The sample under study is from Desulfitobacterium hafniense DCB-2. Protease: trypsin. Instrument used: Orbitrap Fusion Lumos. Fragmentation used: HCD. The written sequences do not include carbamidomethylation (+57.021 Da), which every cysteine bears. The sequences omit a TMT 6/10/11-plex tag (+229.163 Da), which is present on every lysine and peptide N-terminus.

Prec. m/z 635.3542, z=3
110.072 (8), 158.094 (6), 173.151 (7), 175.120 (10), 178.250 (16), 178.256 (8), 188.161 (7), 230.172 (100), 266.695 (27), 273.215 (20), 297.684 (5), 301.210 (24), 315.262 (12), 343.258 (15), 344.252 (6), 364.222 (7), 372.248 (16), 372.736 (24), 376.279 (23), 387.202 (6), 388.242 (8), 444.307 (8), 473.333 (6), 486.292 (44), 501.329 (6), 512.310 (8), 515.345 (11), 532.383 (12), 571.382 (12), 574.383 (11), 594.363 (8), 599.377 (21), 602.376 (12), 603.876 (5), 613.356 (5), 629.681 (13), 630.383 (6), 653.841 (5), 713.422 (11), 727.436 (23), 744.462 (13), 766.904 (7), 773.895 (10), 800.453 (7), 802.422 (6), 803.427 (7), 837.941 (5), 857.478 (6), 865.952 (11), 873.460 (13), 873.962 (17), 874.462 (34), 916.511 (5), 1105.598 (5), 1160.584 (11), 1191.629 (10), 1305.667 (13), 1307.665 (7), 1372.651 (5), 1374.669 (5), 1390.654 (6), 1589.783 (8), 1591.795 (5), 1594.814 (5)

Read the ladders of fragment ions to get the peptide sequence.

With a charge of 3+, the precursor at m/z 635.3542 amounts to 1903.041 Da as a neutral molecule.

y series, C-terminal residue first, counted from water plus a proton (19.018):
y1 376.279: +357.261 = K(+229.16)
y2 532.383: +156.104 = R
y4 744.462: +212.079 = a mass that would fit D + P
y(n) 1191.629: +447.167 = an unread stretch
y(n) 1305.667: +114.038 = N
Mass difference, last y ion to MH+: 598.38 = an unread stretch

b series (read from the N-terminus; start 1.007, a proton):
b1 301.210: +300.203 = A with the terminal +229.16
b2 372.248: +71.038 = A
b3 486.292: +114.044 = N
b4 599.377: +113.085 = L/I
b5 713.422: +114.045 = N
b6 800.453: +87.031 = S
b7 857.478: +57.025 = G
b(n) 1160.584: +303.106 = an unread stretch

Putting the steps together: AANLNSG[gap 303.106][gap 212.079]RK. This is not a full sequence. Leu and Ile weigh the same, so both are written L.

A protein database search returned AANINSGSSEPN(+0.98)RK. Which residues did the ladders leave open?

303.106 = SSE (calculated 303.107)
212.079 = PN(+0.98) (calculated 212.080)
Calculated mass 1903.016 Da; observed 1903.041 Da.

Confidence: 0.99
Interpreted peaks: 230.172 is whole tag; 266.695 is y2²⁺; 273.215 is a1; 301.210 is b1; 344.252 is a2; 364.222 is y4-NH3²⁺; 372.248 is b2; 372.736 is y4²⁺; 376.279 is y1; 486.292 is b3; 532.383 is y2; 571.382 is a4; 599.377 is b4; 629.681 is prec-NH3³⁺; 630.383 is y3-NH3; 713.422 is b5; 727.436 is y4-NH3; 744.462 is y4; 766.904 is y12²⁺; 800.453 is b6; 802.422 is y13²⁺; 857.478 is b7; 1160.584 is b10; 1191.629 is y9; 1305.667 is y10